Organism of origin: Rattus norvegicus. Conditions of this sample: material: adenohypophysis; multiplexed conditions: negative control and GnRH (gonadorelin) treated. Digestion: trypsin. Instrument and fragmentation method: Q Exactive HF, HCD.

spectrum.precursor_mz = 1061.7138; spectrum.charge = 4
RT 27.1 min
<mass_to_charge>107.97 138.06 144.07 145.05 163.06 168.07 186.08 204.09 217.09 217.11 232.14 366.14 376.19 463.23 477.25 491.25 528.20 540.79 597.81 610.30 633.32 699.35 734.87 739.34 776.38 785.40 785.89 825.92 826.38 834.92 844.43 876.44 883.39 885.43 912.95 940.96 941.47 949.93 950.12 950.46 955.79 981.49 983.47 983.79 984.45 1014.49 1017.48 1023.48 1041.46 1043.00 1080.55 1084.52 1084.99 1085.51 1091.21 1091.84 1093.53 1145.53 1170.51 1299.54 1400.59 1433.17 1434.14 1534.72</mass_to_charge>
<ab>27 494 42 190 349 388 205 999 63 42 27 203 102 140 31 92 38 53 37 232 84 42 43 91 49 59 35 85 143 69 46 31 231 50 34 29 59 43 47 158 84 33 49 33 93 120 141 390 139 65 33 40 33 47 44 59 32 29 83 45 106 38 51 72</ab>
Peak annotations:
232.14	y2
376.19	y4
463.23	y5
610.30	y6
739.34	y7
826.38	y8
883.39	y9
984.45	y10
1041.46	y11
1170.51	y12
1299.54	y13
1400.59	y14
1084.99	y21(2+)
844.43	b5
981.49	b6
491.25	b6(2+)
1080.55	b7
540.79	b7(2+)
597.81	b8(2+)
633.32	b9(2+)
912.95	b14(2+)
941.47	b15(2+)
983.47	b16-17(2+)
138.06	HexNAc fragment
144.07	HexNAc fragment
168.07	HexNAc-2H2O
186.08	HexNAc-H2O
204.09	HexNAc
366.14	HexHexNAc
528.20	Hex2HexNAc
955.79	Y0(3+)
1023.48	Y1(3+)
1433.17	Y0(2+)
1534.72	Y1(2+)
Top hit: [TMT6plex]-MHQAFHVN[Glycan:HexNAc2Hex6]ATVTEEGTGSEFSGSGR
Confidence: 90%
Mods: a TMT 6/10/11-plex tag on the N-terminus and an N-glycan of composition HexNAc2Hex6 on N8 | Molecular formula: C170[13C]4H272N37[15N]O82S | Mass error: +3.6 ppm | Bond coverage: 18 of 24 | Measured neutral mass: 4242.826 Da